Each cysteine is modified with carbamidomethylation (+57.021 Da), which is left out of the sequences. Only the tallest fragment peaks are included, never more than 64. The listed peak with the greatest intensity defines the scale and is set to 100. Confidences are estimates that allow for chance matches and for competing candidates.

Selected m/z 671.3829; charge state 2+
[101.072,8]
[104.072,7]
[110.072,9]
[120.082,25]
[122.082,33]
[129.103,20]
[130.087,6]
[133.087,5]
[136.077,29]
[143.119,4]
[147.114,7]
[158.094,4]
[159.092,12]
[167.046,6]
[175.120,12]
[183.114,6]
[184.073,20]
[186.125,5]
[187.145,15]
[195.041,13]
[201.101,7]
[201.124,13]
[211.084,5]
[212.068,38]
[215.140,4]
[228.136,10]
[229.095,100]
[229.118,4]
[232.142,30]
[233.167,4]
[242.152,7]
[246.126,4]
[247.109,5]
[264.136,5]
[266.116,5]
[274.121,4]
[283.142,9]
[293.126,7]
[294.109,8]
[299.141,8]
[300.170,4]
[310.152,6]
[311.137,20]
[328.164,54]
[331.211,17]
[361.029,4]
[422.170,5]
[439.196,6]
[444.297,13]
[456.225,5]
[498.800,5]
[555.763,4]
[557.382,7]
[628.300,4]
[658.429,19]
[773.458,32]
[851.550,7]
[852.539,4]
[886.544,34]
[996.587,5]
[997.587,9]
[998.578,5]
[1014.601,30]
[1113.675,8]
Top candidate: NNVQLDTLLVGR
Est. probability: 99%
Theoretical neutral mass: 1340.7412 Da
Matched intensity: 63%
Backbone bonds with an ion: 10 of 11
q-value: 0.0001
From protein: Fasciclin domain-containing protein, putative (8052939, B7PKG2)
Order not fixed by the main ion series: none
Explained peaks:
[101.072,8] <Imm-Q>
[104.072,7] <?>
[110.072,9] <?>
[120.082,25] <?>
[122.082,33] <?>
[129.103,20] <?>
[130.087,6] <?>
[133.087,5] <?>
[136.077,29] <?>
[143.119,4] <?>
[147.114,7] <?>
[158.094,4] <y1-NH3>
[159.092,12] <?>
[167.046,6] <?>
[175.120,12] <y1>
[183.114,6] <?>
[184.073,20] <?>
[186.125,5] <?>
[187.145,15] <int TL-CO>
[195.041,13] <?>
[201.101,7] <a2>
[201.124,13] <int LD-CO>
[211.084,5] <b2-H2O>
[212.068,38] <b2-NH3>
[215.140,4] <int TL>
[228.136,10] <int VQ>
[229.095,100] <b2>
[229.118,4] <int LD>
[232.142,30] <y2>
[233.167,4] <?>
[242.152,7] <int QL>
[246.126,4] <?>
[247.109,5] <?>
[264.136,5] <?>
[266.116,5] <?>
[274.121,4] <?>
[283.142,9] <?>
[293.126,7] <?>
[294.109,8] <?>
[299.141,8] <?>
[300.170,4] <a3>
[310.152,6] <b3-H2O>
[311.137,20] <b3-NH3>
[328.164,54] <b3>
[331.211,17] <y3>
[361.029,4] <?>
[422.170,5] <?>
[439.196,6] <b4-NH3>
[444.297,13] <y4>
[456.225,5] <b4>
[498.800,5] <y9-H2O++>
[555.763,4] <?>
[557.382,7] <y5>
[628.300,4] <?>
[658.429,19] <y6>
[773.458,32] <y7>
[851.550,7] <?>
[852.539,4] <?>
[886.544,34] <y8>
[996.587,5] <y9-H2O>
[997.587,9] <?>
[998.578,5] <?>
[1014.601,30] <y9>
[1113.675,8] <y10>

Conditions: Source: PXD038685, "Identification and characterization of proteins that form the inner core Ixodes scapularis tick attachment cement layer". Organisms in this study: Ixodes scapularis and Oryctolagus cuniculus. The sample: extract: urea protein extract, trypsin digest. The digest was prepared with trypsin. Instrument used: Q Exactive HF.